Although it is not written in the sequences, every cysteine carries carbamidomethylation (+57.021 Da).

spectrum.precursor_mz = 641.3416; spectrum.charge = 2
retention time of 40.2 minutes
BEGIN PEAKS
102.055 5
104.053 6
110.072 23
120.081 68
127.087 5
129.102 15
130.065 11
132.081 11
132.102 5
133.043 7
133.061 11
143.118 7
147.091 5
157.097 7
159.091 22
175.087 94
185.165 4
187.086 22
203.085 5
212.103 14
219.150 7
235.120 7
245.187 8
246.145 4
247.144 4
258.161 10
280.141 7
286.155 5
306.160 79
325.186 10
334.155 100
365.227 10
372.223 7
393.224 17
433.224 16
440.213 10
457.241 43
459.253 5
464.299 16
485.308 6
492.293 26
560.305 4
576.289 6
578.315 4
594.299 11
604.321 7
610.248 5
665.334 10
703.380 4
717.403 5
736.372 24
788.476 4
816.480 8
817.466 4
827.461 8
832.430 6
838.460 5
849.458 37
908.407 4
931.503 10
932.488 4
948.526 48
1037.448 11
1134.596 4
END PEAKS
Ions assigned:
110.072,immonium H
120.081,immonium F
133.061,y1
159.091,immonium W
212.103,internal-PN
235.120,internal-HP
246.145,y2
258.161,internal-WV-CO
280.141,internal-AAH
286.155,internal-WV
306.160,a2
325.186,internal-PNL
334.155,b2
393.224,internal-LAAH
433.224,b3
440.213,y4-NH3
457.241,y4
594.299,y5
665.334,y6
736.372,y7
832.430,y8-NH3
849.458,y8
931.503,y9-NH3
948.526,y9
1134.596,y10
Call: FWVLAAHPNLN, 0.99
Molecular formula: C62H88N16O14
Monoisotopic mass: 1280.6666 Da
Precursor error: +1.6 ppm
Backbone bonds with an ion: 9 of 10
From protein: Coatomer subunit alpha (COPA, P53621)
Position in protein: 294-304
Precursor neutral mass: 1280.669 Da

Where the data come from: Sample: Homo sapiens. Sample conditions: run type: fraction series; strain: Hep3B; material: cells; health: hepatocellular carcinoma; method: Q Exactive, data-dependent LC-MS/MS; fraction: fraction 20. Frag. method: HCD.